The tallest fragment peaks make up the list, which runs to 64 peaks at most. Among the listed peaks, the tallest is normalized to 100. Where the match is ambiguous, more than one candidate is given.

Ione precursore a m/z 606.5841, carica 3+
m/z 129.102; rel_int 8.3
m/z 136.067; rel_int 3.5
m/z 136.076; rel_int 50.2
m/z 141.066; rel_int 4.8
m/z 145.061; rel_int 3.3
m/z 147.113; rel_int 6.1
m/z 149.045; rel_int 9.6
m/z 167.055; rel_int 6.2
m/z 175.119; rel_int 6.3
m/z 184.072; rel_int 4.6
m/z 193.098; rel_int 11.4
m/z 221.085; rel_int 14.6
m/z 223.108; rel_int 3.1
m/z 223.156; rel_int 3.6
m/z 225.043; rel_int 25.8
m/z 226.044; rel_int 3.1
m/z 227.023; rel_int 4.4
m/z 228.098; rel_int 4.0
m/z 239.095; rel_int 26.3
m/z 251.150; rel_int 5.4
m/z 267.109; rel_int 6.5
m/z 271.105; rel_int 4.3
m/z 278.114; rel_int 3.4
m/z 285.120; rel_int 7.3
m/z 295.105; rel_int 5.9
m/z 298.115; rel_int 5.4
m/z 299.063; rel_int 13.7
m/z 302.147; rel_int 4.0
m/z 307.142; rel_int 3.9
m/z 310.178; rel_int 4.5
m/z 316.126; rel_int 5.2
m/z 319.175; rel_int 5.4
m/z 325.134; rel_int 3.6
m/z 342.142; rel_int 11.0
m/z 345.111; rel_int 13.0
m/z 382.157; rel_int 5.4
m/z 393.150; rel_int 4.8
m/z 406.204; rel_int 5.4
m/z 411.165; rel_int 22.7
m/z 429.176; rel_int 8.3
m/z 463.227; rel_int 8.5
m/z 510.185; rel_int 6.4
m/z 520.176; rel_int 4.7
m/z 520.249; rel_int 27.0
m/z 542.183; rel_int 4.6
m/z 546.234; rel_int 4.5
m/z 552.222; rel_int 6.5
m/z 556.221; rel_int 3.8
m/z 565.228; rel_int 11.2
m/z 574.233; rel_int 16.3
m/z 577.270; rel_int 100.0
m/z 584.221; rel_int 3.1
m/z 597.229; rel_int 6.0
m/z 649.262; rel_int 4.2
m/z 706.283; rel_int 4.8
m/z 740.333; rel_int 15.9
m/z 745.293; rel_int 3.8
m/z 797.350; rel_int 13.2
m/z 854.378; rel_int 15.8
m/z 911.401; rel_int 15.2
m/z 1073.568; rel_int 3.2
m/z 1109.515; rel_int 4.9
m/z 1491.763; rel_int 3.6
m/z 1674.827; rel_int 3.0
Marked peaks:
577.270	y7
136.076	imm(Y)
520.249	y6
411.165	b6-H2O
740.333	y8
854.378	y10
911.401	y11
797.350	y9
342.142	b5
463.227	y5
429.176	b6
285.120	b4
267.109	b4-H2O
175.119	y1
406.204	y4
319.175	y3
141.066	b2
706.283	b9
649.262	b8
228.098	b3
302.147	y3-NH3
745.293	b10-H2O
278.114	internal YGG
145.061	internal GS
Top candidate: (+26)-GGSGGSYGGGGSGGGYGGGSGSR
Est. probability: 85%
Runners-up: -
Modifications: an acetaldehyde adduct on the N-terminus
Theoretical neutral mass: 1816.7361 Da
Backbone bonds with an ion: 17 of 22
Source protein: Keratin, type I cytoskeletal 9 (KRT9, P35527)
Protein positions: 491-513
Species: Homo sapiens

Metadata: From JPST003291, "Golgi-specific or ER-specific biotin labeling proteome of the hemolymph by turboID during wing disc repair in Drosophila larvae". This sample is of Drosophila melanogaster origin. The sample: material: larval hemolymph; genotype: fat body Mgat2-V5-TurboID (Golgi-targeted); treatment: wing disc ablation. The peptides come from proteins digested with trypsin. Spectra from Q Exactive, fragmentation method HCD.